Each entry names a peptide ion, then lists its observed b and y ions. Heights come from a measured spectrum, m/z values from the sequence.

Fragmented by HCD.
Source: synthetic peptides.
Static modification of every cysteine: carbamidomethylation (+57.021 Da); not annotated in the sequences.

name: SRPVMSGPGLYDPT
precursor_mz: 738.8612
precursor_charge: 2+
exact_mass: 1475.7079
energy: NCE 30
MZ: [120.066, 217.118, 244.140, 332.145, 435.219, 440.262, 491.761, 571.302, 573.292, 630.806, 658.334, 715.356, 762.367, 869.430, 982.514, 1145.577, 1260.604]
i: [1, 100, 7, 16, 6, 4, 6, 6, 1, 2, 5, 7, 2, 10, 13, 16, 55]
ion: ["y1", "y2", "b2", "y3", "b9^2", "b4", "b10^2", "b5", "b11^2", "b12^2", "b6", "b7", "y7", "b9", "b10", "b11", "b12"]

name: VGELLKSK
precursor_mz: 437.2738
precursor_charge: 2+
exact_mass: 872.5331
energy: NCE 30
MZ: [147.113, 157.097, 234.145, 286.140, 294.708, 359.229, 362.240, 387.740, 399.224, 475.324, 512.308, 588.408, 717.451, 727.435, 774.472]
i: [14, 28, 16, 20, 3, 4, 23, 28, 6, 28, 2, 33, 25, 2, 100]
ion: ["y1", "b2", "y2", "b3", "y5^2", "y6^2", "y3", "y7^2", "b4", "y4", "b5", "y5", "y6", "b7", "y7"]

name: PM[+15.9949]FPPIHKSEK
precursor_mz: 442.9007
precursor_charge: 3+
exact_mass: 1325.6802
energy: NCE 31
MZ: [147.113, 182.097, 245.095, 276.155, 314.674, 363.187, 371.216, 392.164, 418.710, 419.743, 468.269, 482.757, 489.217, 491.282, 526.273, 541.803, 586.269, 590.795, 615.321, 628.341, 699.353, 741.425, 836.412, 838.478, 935.531]
i: [26, 3, 50, 3, 26, 29, 1, 32, 3, 17, 100, 6, 42, 29, 2, 22, 4, 4, 11, 46, 15, 8, 2, 40, 27]
ion: ["y1", "y3^2", "b2", "y2", "y5^2", "y3", "y6^2", "b3", "b7^2", "y7^2", "y8^2", "b8^2", "b4", "y4", "b9^2", "y9^2", "b5", "b10^2", "y10^2", "y5", "b6", "y6", "b7", "y7", "y8"]

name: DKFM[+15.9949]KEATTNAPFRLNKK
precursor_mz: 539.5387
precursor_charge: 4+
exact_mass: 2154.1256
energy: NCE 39
MZ: [147.113, 244.129, 275.208, 389.251, 391.198, 451.782, 484.231, 487.301, 538.233, 539.974, 544.322, 594.846, 645.370, 666.328, 680.888, 745.410, 805.504, 809.457, 902.557, 973.594, 1087.637, 1188.685]
i: [100, 38, 26, 9, 25, 49, 5, 21, 10, 6, 21, 23, 38, 8, 27, 29, 14, 13, 92, 25, 16, 9]
ion: ["y1", "b2", "y2", "y3", "b3", "y7^2", "b8^2", "y8^2", "b4", "y14^3", "y9^2", "y10^2", "y11^2", "b5", "y12^2", "y13^2", "y6", "y14^2", "y7", "y8", "y9", "y10"]

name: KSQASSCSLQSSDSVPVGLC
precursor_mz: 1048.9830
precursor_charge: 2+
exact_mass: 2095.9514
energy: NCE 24
MZ: [179.048, 292.133, 349.154, 545.275, 644.344, 727.315, 749.325, 776.849, 825.375, 874.910, 903.420, 949.441, 959.962, 1020.467, 1077.499, 1148.525, 1164.531, 1251.563, 1366.590, 1453.622, 1552.691, 1748.812]
i: [7, 3, 9, 100, 2, 1, 1, 2, 1, 2, 3, 3, 7, 2, 5, 1, 2, 1, 2, 2, 50, 5]
ion: ["y1", "y2", "y3", "y5", "y6", "b14^2", "b7", "b15^2", "b16^2", "b17^2", "b18^2", "b9", "b19^2", "y10", "b10", "y11", "b11", "b12", "b13", "b14", "b15", "b17"]

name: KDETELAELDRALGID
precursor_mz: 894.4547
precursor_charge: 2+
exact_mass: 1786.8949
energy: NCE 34
MZ: [134.045, 244.129, 247.129, 304.150, 373.172, 417.234, 474.219, 603.262, 644.373, 650.823, 686.341, 716.346, 742.883, 759.400, 771.394, 787.383, 827.936, 872.484, 916.426, 1001.526, 1029.510, 1072.563, 1144.537, 1185.647, 1314.690, 1371.675, 1415.738, 1541.781, 1544.780, 1659.807]
i: [3, 38, 10, 2, 29, 4, 14, 31, 48, 12, 23, 31, 36, 27, 44, 18, 36, 40, 13, 61, 6, 100, 5, 56, 24, 3, 16, 2, 6, 3]
ion: ["y1", "b2", "y2", "y3", "b3", "y4", "b4", "b5", "y6", "b11^2", "b12^2", "b6", "b13^2", "y7", "b14^2", "b7", "b15^2", "y8", "b8", "y9", "b9", "y10", "b10", "y11", "y12", "b12", "y13", "b14", "y14", "y15"]

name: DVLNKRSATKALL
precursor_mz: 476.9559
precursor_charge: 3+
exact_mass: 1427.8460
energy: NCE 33
MZ: [132.102, 215.103, 245.186, 316.223, 328.187, 363.716, 407.233, 430.272, 444.318, 493.275, 494.319, 545.366, 551.341, 557.322, 592.841, 607.883, 616.403, 649.383, 657.417, 726.426, 985.543]
i: [35, 47, 25, 2, 5, 4, 1, 4, 3, 2, 12, 1, 54, 23, 30, 100, 1, 9, 3, 2, 1]
ion: ["y1", "b2", "y2", "y3", "b3", "b6^2", "b7^2", "y8^2", "y4", "b9^2", "y9^2", "y5", "y10^2", "b10^2", "b11^2", "y11^2", "y6", "b12^2", "y12^2", "b6", "b9"]

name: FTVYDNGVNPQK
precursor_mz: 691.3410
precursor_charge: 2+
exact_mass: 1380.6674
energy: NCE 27
MZ: [147.113, 249.123, 275.171, 348.192, 372.224, 486.267, 511.255, 517.749, 567.283, 585.336, 617.807, 626.282, 642.357, 756.400, 797.346, 871.427, 896.415, 1010.458, 1034.490, 1133.559, 1234.606]
i: [8, 37, 3, 9, 44, 22, 3, 6, 9, 4, 2, 3, 16, 26, 1, 55, 2, 3, 100, 48, 5]
ion: ["y1", "b2", "y2", "b3", "y3", "y4", "b4", "y9^2", "y10^2", "y5", "y11^2", "b5", "y6", "y7", "b7", "y8", "b8", "b9", "y9", "y10", "y11"]

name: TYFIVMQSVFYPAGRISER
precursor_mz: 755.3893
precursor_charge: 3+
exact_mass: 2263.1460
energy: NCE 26
MZ: [175.119, 265.118, 412.187, 443.249, 524.780, 525.271, 598.315, 624.339, 647.849, 691.365, 755.380, 820.914, 870.448, 926.991, 1000.525]
i: [3, 30, 32, 4, 5, 12, 10, 6, 8, 23, 86, 81, 100, 51, 82]
ion: ["y1", "b2", "b3", "y8^2", "y9^2", "b4", "y10^2", "b5", "y11^2", "y12^2", "b6", "y14^2", "y15^2", "y16^2", "y17^2"]

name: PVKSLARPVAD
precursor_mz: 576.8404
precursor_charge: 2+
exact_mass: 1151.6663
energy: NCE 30
MZ: [134.045, 197.128, 205.082, 325.223, 401.203, 412.255, 474.803, 478.780, 510.322, 525.340, 528.314, 557.304, 628.341, 741.425, 752.478, 828.457, 956.552, 1055.621]
i: [9, 39, 4, 15, 8, 12, 9, 89, 17, 6, 17, 7, 26, 28, 8, 100, 67, 7]
ion: ["y1", "b2", "y2", "b3", "y4", "b4", "b9^2", "y9^2", "b10^2", "b5", "y10^2", "y5", "y6", "y7", "b7", "y8", "y9", "y10"]

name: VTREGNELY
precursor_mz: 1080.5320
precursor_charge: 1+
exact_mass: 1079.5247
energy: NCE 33
MZ: [201.123, 357.224, 486.267, 543.289, 595.272, 657.331, 724.315, 786.374, 880.416, 899.458, 981.464]
i: [6, 31, 21, 5, 9, 14, 11, 100, 17, 38, 6]
ion: ["b2", "b3", "b4", "b5", "y5", "b6", "y6", "b7", "y7", "b8", "y8"]

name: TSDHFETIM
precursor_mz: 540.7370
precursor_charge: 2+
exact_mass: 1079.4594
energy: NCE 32
MZ: [150.058, 189.087, 263.142, 359.146, 409.669, 441.173, 466.211, 588.241, 717.284, 818.332, 931.416]
i: [100, 4, 11, 2, 4, 19, 1, 26, 44, 76, 10]
ion: ["y1", "b2", "y2", "b6^2", "b7^2", "b4", "b8^2", "b5", "b6", "b7", "b8"]